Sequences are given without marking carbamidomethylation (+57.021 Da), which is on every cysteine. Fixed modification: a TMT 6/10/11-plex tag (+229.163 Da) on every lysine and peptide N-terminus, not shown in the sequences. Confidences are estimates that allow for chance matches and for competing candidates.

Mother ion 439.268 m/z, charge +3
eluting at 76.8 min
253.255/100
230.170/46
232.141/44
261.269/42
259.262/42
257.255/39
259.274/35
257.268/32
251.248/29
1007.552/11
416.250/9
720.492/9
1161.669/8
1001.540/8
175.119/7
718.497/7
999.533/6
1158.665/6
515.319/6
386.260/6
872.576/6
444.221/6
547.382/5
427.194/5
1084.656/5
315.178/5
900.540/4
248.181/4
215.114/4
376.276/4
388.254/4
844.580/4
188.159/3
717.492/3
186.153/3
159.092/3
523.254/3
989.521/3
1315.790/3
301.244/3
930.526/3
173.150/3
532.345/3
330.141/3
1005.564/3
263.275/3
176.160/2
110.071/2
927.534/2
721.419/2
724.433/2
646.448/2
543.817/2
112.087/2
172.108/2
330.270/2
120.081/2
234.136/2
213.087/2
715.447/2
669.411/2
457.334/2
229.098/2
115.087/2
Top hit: WVKPDGR
Probability correct: 90%
Competing matches: none
PTMs: only the fixed ones | Chemical formula: C55[13C]8H100N14[15N]2O14 | Calculated monoisotopic mass: 1314.7814 Da | Intensity explained: 26% | Protein: Aldehyde dehydrogenase (NAD+) (MGAL_10B059249, A0A8B6EPI5) | Residues: 52-58 | Observed mass: 1314.782 Da
Fragment annotation:
253.255/100 none
230.170/46 cleaved tag
232.141/44 y2
261.269/42 none
259.262/42 none
257.255/39 none
259.274/35 none
257.268/32 none
251.248/29 none
1007.552/11 none
416.250/9 b1
720.492/9 none
1161.669/8 none
1001.540/8 none
175.119/7 y1
718.497/7 none
999.533/6 none
1158.665/6 none
515.319/6 b2
386.260/6 none
872.576/6 b3
444.221/6 y4
547.382/5 none
427.194/5 y4-17
1084.656/5 b5
315.178/5 none
900.540/4 y6
248.181/4 none
215.114/4 y2-17
376.276/4 none
388.254/4 a1
844.580/4 a3
188.159/3 none
717.492/3 none
186.153/3 none
159.092/3 immonium W
523.254/3 none
989.521/3 none
1315.790/3 parent
301.244/3 none
930.526/3 none
173.150/3 none
532.345/3 none
330.141/3 y3-17
1005.564/3 none
263.275/3 none
176.160/2 none
110.071/2 none
927.534/2 none
721.419/2 none
724.433/2 none
646.448/2 none
543.817/2 none
112.087/2 immonium R-17
172.108/2 none
330.270/2 none
120.081/2 none
234.136/2 none
213.087/2 none
715.447/2 none
669.411/2 none
457.334/2 none
229.098/2 none
115.087/2 none

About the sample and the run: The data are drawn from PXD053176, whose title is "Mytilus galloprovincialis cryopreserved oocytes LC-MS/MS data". The material is from Mytilus galloprovincialis. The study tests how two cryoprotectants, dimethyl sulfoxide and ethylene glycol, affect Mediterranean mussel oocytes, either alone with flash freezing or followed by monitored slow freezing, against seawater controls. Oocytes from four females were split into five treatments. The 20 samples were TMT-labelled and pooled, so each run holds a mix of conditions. Digestion enzyme: trypsin. Instrument: LTQ Orbitrap Elite.